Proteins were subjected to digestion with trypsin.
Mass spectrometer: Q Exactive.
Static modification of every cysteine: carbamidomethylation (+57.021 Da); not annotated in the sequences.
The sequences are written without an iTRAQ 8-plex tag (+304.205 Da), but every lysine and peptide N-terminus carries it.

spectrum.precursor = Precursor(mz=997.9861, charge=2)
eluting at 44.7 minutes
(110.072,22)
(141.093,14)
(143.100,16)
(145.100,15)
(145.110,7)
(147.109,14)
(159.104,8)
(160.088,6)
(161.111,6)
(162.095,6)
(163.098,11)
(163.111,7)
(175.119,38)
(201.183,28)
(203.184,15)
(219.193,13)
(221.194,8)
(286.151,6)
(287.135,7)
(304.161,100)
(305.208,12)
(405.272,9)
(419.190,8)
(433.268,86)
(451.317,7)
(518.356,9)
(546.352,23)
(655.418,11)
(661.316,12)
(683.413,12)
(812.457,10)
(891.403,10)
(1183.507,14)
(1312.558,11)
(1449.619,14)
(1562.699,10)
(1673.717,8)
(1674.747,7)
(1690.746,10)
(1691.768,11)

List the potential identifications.
* QLHEYETELEDER | 99%

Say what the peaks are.
110.072 Imm-H, 175.119 y1, 286.151 y2-H2O, 287.135 y2-NH3, 304.161 y2, 405.272 a1, 419.190 y3, 433.268 b1, 518.356 a2, 546.352 b2, 655.418 a3, 661.316 y5, 683.413 b3, 812.457 b4, 891.403 y7, 1183.507 y9, 1312.558 y10, 1449.619 y11, 1562.699 y12

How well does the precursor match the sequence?
Compared with the calculated m/z (997.9841), the error amounts to +2.0 ppm.

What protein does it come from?
Myosin-11 (MYH11, P35749), residues 1597 to 1609.

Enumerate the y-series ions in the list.
y1, y2, y3, y5, y7, y9, y10, y11 and y12.

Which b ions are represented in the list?
b1, b2, b3 and b4.